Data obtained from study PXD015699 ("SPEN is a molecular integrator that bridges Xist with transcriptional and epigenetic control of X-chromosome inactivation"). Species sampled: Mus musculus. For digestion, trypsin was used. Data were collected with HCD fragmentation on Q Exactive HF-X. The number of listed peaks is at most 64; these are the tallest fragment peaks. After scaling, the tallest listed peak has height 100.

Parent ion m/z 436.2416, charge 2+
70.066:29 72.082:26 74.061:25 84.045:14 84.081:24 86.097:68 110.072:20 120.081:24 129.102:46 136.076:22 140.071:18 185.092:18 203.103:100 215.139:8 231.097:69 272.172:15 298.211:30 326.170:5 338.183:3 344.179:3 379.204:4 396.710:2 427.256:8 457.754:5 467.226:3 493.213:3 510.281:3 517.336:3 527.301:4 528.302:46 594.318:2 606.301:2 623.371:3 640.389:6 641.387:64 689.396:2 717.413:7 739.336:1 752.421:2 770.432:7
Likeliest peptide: TEITELR(+10.01), 0.99
PTMs: a heavy SILAC label on R7
Molecular formula: C30[13C]6H64N6[15N]4O14
Mass error: +0.0 ppm
Intensity explained: 61%
Backbone bonds with an ion: 5 of 6
Order taken from the database: L6-R7
Interpreted peaks: 74.061 a1; 84.045 imm(E-H2O); 86.097 imm(L/I); 203.103 a2; 215.139 internal-IT; 231.097 b2; 298.211 y2; 326.170 b3-H2O; 344.179 b3; 427.256 y3; 528.302 y4; 623.371 y5-H2O; 641.387 y5; 752.421 y6-H2O; 770.432 y6